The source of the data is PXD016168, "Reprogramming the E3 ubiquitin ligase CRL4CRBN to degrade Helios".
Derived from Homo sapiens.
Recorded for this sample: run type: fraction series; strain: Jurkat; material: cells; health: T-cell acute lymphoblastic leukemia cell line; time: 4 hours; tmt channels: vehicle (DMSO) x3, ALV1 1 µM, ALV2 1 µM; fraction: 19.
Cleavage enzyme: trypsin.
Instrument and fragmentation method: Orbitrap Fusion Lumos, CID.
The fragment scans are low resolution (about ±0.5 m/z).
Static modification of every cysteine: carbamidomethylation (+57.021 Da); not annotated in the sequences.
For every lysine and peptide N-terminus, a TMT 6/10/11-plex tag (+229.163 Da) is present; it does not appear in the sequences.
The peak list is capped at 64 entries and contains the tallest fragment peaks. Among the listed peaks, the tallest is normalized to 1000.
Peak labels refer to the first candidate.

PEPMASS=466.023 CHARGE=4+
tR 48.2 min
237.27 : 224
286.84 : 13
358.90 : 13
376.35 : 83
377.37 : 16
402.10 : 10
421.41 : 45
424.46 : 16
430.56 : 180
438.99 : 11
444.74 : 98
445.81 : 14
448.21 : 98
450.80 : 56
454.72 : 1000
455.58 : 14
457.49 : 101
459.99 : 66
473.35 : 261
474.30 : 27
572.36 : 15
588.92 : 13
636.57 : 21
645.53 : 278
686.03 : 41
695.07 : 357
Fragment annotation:
* 376.35 = y1 +K
* 473.35 = y2 +P
* 237.27 = y2^2+
* 695.07 = b12^2+
* 686.03 = b12-H2O^2+
* 430.56 = y10^3+ or b11^3+
* 645.53 = y10^2+ or b11^2+
* 377.37 = y1 iso1
* 474.30 = y2 iso1
Proposed peptide: ATLGTN(deam)GHHGLVPK (80%)